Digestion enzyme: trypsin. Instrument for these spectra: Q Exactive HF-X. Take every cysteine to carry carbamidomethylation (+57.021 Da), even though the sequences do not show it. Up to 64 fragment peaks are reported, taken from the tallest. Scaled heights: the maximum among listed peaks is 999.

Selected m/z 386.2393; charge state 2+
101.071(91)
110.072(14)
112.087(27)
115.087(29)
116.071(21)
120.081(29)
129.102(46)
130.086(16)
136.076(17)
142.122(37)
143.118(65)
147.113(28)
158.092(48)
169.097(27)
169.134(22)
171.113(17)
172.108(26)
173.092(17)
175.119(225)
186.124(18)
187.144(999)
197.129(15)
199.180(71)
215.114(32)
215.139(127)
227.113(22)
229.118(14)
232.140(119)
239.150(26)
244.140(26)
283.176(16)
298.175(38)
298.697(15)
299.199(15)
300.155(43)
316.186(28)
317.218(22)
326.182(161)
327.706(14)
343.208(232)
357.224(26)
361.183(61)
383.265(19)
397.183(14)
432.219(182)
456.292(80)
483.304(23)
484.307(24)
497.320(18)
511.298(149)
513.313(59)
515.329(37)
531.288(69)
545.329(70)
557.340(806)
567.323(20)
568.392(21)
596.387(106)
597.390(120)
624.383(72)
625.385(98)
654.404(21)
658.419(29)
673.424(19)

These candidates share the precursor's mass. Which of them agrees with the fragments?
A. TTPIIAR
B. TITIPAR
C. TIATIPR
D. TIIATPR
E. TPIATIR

B: TITIPAR. The counts of b and y ions that match are 2 for A, 6 for B, 3 for C, 3 for D and 1 for E.

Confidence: very likely, 90%
Assignments: imm. R-NH3 (112.087) | y1-NH3 (158.092) | int PA (169.097) | y1 (175.119) | a2 (187.144) | b2-H2O (197.129) | b2 (215.139) | b3-H2O (298.175) | b3 (316.186) | y3-NH3 (326.182) | y3 (343.208) | y4 (456.292) | y5 (557.340)